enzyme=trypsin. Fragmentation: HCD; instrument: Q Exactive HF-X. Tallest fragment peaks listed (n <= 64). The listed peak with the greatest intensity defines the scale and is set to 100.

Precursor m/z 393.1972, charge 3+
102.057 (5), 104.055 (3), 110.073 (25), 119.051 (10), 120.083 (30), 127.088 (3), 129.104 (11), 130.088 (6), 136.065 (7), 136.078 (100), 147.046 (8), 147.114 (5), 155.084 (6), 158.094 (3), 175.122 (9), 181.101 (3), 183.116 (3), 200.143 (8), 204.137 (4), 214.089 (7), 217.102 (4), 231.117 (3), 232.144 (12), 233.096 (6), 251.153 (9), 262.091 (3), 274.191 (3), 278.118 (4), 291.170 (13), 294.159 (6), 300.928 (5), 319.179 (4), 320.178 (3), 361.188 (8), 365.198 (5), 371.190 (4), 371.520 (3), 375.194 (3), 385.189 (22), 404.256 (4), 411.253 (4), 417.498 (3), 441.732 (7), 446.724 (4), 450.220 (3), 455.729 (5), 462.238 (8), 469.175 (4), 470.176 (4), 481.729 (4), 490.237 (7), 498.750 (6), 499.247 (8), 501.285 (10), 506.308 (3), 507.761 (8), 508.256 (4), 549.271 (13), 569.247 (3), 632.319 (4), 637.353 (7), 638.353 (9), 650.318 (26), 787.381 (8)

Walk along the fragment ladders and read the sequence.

The precursor at m/z 393.1972 with charge 3+ has a neutral mass of 1176.570 Da.

y-ion ladder, read starting at the C-terminus, from H2O plus a proton (19.018):
y1 175.122: +156.104 = R
y2 232.144: +57.022 = G
y3 361.188: +129.044 = E
y4 462.238: +101.050 = T
y5 549.271: +87.033 = S
y6 650.318: +101.047 = T
y7 787.381: +137.063 = H
Whole peptide (MH+) minus the last y ion: 390.20 = a gap that this step does not resolve

What the steps support is {390.20}HTSTEGR; they leave the rest open.

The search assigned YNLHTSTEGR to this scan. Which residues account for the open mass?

YNL accounts for the 390.20 gap (calc. 390.190).
Whole peptide: calculated 1176.552 Da, measured 1176.570.

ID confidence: almost certain
Peak identities: {"immonium Y": 136.078, "y6": 650.318, "immonium H": 110.073, "y7-H2O^2": 385.189, "y5": 549.271, "y2": 232.144, "int(LH)": 251.153, "y1": 175.122, "y4": 462.238, "y3": 361.188, "y7": 787.381, "y9-NH3^2": 499.247, "y9^2": 507.761, "y8-H2O^2": 441.732, "y9-H2O^2": 498.750, "immonium E": 102.057, "int(NLH)": 365.198, "b2": 278.118, "y3^2": 181.101, "y1-NH3": 158.094}